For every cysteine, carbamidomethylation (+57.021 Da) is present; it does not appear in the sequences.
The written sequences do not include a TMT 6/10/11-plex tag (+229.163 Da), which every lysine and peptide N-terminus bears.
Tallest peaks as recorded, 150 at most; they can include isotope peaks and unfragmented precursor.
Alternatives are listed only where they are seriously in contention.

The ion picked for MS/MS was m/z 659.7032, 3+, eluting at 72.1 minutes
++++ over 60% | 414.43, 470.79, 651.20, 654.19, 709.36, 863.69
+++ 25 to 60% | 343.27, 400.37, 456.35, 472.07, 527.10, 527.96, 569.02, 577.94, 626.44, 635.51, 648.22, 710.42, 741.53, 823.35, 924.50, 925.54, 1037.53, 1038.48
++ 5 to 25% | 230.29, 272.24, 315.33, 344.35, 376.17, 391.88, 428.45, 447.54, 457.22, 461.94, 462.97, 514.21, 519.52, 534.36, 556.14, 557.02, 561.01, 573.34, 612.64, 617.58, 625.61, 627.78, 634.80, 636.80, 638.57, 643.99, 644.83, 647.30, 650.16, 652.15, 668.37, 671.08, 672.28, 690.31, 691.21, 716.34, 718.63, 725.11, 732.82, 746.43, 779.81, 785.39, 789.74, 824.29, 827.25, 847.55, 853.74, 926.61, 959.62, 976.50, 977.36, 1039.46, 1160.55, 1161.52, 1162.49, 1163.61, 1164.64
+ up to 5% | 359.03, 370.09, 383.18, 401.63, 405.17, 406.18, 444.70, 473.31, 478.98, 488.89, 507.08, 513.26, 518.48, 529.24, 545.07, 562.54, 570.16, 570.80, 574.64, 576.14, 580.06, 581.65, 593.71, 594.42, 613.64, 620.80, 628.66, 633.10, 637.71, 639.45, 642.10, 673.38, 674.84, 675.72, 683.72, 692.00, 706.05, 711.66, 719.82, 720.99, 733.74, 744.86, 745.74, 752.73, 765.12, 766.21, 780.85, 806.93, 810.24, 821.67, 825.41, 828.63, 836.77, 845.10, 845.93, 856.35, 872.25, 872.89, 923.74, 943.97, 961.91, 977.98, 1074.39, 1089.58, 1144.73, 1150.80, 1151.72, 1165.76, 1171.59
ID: GTMGNHLLTNPVLQPR (99%)
Modified residues: only the fixed ones | Theoretical neutral mass: 1976.0829 Da | Mass error: +2.5 ppm | Share of listed intensity explained: 32% | Backbone bonds with an ion: 10 of 15 | Precursor neutral mass: 1976.088 Da | Residues the ladder does not order: T2-N5, P11-V12, P15-R16
Identified fragments:
y2 272.24
y3 400.37
b6++ 414.43
y8++ 462.97
b7++ 470.79
y4 513.26
b8++ 527.10
b9++ 577.94
b10++ 634.80
y11++ 644.83
b5-H2O 672.28
b5-H2O iso1 673.38
b5 690.31
b5 iso1 691.21
y6 709.36
y6 iso1 710.42
y7 823.35
y7 iso1 824.29
b6 827.25
y15++ 845.93
b14++ 853.74
y8 924.50
y9 1037.53

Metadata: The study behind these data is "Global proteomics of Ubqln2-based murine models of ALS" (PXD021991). The study's record names Homo sapiens and Mus musculus. Conditions of this sample: material: hippocampus; tmt channels: Ubqln2 knockout and wild type littermates mixed; method: TMT10-plex SPS-MS3, Orbitrap Fusion; fraction: 2. The peptides result from digestion with trypsin. The data were collected using CID fragmentation. MS2 resolution: low (0.5 m/z tolerance).